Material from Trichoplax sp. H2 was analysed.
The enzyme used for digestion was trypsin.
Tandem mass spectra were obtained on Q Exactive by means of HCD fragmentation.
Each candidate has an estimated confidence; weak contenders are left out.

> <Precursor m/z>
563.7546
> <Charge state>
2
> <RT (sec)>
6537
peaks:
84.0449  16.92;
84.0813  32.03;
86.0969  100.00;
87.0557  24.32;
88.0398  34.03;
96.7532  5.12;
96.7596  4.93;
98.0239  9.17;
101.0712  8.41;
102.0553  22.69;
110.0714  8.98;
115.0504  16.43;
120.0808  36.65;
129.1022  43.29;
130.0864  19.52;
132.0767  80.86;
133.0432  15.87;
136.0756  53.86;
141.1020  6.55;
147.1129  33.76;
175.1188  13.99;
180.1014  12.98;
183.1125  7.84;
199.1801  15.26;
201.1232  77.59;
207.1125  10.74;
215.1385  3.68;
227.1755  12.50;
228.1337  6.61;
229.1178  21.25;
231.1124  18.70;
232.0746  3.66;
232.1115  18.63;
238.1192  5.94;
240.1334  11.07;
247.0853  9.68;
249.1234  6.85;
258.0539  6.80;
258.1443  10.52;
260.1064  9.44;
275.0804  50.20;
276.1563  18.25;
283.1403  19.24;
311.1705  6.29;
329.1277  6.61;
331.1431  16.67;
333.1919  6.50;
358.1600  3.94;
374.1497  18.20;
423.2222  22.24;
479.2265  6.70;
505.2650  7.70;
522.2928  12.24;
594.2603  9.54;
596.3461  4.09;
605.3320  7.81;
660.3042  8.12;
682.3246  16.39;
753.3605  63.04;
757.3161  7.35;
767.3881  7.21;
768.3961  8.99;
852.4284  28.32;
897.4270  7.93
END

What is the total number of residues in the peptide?
Residues: 9.

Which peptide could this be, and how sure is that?
1. NC[Carbamidomethyl]VAC[Carbamidomethyl]VFEK [0.99]

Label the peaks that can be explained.
ion	m/z
imm(E-H2O)	84.0449
imm(K-NH3)	84.0813
a1	87.0557
imm(E)	102.0553
imm(F)	120.0808
y1-H2O	129.1022
y1-NH3	130.0864
imm(C(cam))	133.0432
y1	147.1129
a2	247.0853
b2-NH3	258.0539
y2-H2O	258.1443
b2	275.0804
y2	276.1563
internal C[Carbamidomethyl]VA	331.1431
b3	374.1497
y3	423.2222
y4-NH3	505.2650
y4	522.2928
y5	682.3246
y6	753.3605
y7	852.4284

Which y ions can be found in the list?
y1, y2, y3, y4, y5, y6 and y7.

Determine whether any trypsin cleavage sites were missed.
None present.